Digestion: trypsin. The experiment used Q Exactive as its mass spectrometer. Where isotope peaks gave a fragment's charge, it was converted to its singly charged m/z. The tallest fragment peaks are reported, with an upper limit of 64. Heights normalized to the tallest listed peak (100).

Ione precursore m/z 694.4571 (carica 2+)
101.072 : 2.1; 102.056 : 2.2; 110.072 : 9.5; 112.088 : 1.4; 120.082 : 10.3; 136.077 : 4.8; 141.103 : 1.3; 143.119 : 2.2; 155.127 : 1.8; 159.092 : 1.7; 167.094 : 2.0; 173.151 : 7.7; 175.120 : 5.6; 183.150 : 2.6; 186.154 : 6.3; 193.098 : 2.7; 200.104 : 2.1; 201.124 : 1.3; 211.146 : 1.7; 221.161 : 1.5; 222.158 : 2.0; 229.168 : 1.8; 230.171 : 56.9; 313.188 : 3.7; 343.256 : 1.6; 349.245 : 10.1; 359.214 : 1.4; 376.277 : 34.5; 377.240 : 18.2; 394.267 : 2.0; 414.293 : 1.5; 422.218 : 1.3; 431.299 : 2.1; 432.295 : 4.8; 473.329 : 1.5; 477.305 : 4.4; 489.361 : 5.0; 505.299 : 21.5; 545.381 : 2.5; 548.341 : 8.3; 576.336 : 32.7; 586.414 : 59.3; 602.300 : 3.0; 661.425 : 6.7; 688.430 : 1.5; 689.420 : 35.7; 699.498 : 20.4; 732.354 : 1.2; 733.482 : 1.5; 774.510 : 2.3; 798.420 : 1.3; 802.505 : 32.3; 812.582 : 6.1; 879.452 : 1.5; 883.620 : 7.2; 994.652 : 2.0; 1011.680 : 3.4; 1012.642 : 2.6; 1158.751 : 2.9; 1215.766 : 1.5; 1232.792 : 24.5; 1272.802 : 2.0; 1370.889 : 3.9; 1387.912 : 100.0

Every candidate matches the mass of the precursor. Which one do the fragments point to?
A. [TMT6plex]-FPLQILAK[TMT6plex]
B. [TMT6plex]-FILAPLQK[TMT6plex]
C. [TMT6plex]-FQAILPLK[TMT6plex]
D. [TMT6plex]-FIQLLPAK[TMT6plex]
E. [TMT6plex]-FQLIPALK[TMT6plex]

C, which is [TMT6plex]-FQAILPLK[TMT6plex]. Ion matches (b and y): 4 for A, 4 for B, 13 for C, 4 for D and 7 for E.

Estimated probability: 99%
Marked peaks: 376.277 is y(1), 489.361 is y(2), 586.414 is y(3), 699.498 is y(4), 812.582 is y(5), 883.620 is y(6), 1011.680 is y(7), 377.240 is b(1), 505.299 is b(2), 576.336 is b(3), 689.420 is b(4), 802.505 is b(5), 1012.642 is b(7), 994.652 is y(7)-NH3, 349.245 is a(1), 477.305 is a(2), 548.341 is a(3), 661.425 is a(4), 774.510 is a(5), 1387.912 is precursor, 183.150 is internal LP-CO, 200.104 is internal QA, 211.146 is internal LP, 313.188 is internal QAI, 101.072 is imm(Q), 120.082 is imm(F), 230.171 is cleaved tag